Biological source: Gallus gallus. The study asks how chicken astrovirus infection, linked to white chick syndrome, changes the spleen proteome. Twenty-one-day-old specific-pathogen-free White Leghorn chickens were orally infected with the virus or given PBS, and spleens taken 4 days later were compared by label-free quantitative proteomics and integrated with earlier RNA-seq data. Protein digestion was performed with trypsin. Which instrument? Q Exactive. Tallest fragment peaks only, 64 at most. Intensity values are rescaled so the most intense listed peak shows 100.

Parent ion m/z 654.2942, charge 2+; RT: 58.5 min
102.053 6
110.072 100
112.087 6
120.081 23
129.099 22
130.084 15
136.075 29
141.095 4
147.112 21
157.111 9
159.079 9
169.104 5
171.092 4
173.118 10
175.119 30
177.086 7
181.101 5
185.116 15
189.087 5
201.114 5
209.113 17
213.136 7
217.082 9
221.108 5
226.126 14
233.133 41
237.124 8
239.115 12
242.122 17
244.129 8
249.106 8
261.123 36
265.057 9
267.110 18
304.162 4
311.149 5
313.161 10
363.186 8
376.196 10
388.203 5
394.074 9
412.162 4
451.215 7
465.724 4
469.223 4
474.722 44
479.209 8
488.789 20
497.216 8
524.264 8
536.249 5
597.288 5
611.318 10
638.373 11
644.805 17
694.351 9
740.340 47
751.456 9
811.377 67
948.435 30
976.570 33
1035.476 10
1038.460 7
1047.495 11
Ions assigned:
y1: 175.119
y2: 304.162
y4: 536.249
y6: 740.340
y7: 811.377
y8: 948.435
y8^2+: 474.722
y9: 1047.495
b4: 497.216
b4-H2O: 479.209
a1: 102.053
a4: 469.223
immonium H: 110.072
immonium R-NH3: 112.087
immonium F: 120.081
Ranked matches:
1. EMVHAGFMTER (prob. 0.99)
PTMs: none
Molecular formula: C55H86N16O17S2
Intensity explained: 41%
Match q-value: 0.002
Taxon: Gallus gallus
Observed mass: 1306.574 Da